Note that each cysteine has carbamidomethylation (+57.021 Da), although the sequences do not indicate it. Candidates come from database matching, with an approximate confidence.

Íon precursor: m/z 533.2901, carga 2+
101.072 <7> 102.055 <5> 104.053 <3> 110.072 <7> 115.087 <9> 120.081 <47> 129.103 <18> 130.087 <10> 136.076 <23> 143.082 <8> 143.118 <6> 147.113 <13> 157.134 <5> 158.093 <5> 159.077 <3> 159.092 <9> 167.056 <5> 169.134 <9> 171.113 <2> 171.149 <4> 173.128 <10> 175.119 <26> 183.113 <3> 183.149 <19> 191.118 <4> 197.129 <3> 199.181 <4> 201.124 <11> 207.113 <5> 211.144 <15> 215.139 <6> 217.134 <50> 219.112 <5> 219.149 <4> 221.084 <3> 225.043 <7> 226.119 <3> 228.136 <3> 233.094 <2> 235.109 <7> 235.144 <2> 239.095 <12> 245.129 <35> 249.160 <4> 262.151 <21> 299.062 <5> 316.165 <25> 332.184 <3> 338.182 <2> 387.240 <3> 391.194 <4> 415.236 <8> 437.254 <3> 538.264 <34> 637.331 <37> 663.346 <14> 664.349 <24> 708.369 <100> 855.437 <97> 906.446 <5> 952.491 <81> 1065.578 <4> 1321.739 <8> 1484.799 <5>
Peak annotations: {"175.12": "y1 +R", "262.15": "y2 +S", "391.19": "y3 +E", "538.26": "y4 +F", "637.33": "y5 +V", "708.37": "y6 +A", "855.44": "y7 +F", "952.49": "y8 +P", "211.14": "b2 +IP", "158.09": "y1-NH3", "183.15": "a2", "1065.58": "p", "143.12": "internal AV-CO", "171.11": "internal AV", "191.12": "internal FA-CO", "217.13": "internal PF-CO", "219.11": "internal FA", "245.13": "internal PF", "316.17": "internal PFA", "415.24": "internal PFAV", "102.06": "imm. E", "120.08": "imm. F"}
Top candidate: IPFAVFESR - high
Mass error: +0.2 ppm
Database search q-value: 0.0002
Measured neutral mass: 1064.566 Da
Order taken from the database: none

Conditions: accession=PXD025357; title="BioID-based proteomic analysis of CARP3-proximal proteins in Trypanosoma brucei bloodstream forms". Taxon: Trypanosoma brucei. Enzymatic digestion was performed using trypsin. Source instrument: Q Exactive. Multiply charged fragments may be listed at their singly charged m/z, since the data were charge-deconvoluted.